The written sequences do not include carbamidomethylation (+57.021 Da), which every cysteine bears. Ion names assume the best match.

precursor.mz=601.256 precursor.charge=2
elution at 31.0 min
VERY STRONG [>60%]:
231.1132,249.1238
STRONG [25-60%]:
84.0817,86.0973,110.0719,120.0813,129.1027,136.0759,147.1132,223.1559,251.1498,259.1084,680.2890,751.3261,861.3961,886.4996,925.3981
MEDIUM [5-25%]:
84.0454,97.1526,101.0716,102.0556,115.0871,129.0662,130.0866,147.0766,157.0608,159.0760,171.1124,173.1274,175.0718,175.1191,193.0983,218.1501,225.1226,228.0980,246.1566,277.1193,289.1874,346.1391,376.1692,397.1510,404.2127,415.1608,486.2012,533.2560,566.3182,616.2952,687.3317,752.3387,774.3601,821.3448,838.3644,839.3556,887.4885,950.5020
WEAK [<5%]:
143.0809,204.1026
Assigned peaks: 249.1238 a2, 120.0813 imm. F, 129.1027 y1-H2O, 925.3981 y9, 680.2890 y6, 84.0817 imm. K-NH3, 751.3261 y7, 147.1132 y1, 861.3961 y9-CH4SO, 259.1084 b2-H2O, 533.2560 y5, 130.0866 y1-NH3, 687.3317 y7-CH4SO, 102.0556 a1, 838.3644 y8, 289.1874 y3, 346.1391 b3-H2O, 218.1501 y2, 277.1193 b2, 175.0718 int(SS), 774.3601 y8-CH4SO, 404.2127 y4, 147.0766 int(SS-CO), 115.0871 int(AA-CO), 84.0454 imm. E-H2O, 376.1692 y7++, 616.2952 y6-CH4SO, 157.0608 int(SS-H2O), 821.3448 y8-NH3, 159.0760 int(SA), 143.0809 int(AA)
Peptide: EFSSAM[+15.9949]EDAAK (confidence 99%)
Chemical formula: C49H76N12O21S; Calculated monoisotopic mass: 1200.4969 Da; Share of listed intensity explained: 58%; Cleavages seen: 9 of 10; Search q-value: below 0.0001; Protein match: Twin-arginine translocation protein, TatB subunit (Pden_0908, A1B0H5)

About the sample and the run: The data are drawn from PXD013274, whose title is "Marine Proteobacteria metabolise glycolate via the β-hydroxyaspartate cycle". The biological material was derived from Paracoccus denitrificans PD1222. Experimental condition: strain: PD1222; material: cells; time: mid-exponential phase; extract: SDS lysate, tryptic peptides (SP3). The proteins underwent trypsin digestion. Acquisition was done on Q Exactive.